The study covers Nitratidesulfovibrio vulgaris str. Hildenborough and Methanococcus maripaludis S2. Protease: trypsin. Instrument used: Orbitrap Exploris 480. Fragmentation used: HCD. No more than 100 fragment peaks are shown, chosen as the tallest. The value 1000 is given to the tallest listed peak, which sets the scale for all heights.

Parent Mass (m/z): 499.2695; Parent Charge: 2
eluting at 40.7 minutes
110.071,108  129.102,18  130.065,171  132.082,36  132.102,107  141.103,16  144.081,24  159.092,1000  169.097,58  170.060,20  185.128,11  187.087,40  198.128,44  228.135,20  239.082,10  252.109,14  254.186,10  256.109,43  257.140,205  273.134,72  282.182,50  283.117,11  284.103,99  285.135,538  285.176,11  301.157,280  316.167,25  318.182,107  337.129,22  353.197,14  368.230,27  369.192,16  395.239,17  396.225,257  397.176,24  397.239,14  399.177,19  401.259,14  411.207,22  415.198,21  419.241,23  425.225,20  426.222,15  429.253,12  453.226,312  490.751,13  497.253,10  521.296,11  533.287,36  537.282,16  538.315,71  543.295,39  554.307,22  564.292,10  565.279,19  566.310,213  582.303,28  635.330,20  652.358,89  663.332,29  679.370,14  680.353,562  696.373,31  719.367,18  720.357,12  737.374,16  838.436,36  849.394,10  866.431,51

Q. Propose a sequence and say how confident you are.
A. HFPAINWL, probability 95%

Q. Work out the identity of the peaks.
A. 159.092: W immonium, 680.353: b6+, 285.135: b2+, 453.226: b4+, 396.225: int. PAIN, 566.310: b5+, 257.140: a2+, 110.071: H immonium, 132.102: y1+, 318.182: y2+, 652.358: a6+, 538.315: a5+, 169.097: int. PA, 866.431: b7+, 282.182: int. PAI, 838.436: a7+, 696.373: y6-NH3+, 663.332: b6-NH3+, 582.303: int. PAINW, 316.167: int. FPA, 415.198: y3-NH3+, 228.135: int. IN, 141.103: int. PA-CO, 490.751: precursor-NH3++, 429.253: int. FPAI, 185.128: int. AI

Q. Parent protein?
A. A-type ATP synthase subunit A (atpA, Q6LYE7, Methanococcus maripaludis), residues 424 to 431.

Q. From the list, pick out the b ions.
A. b2, b4, b5, b6 and b7.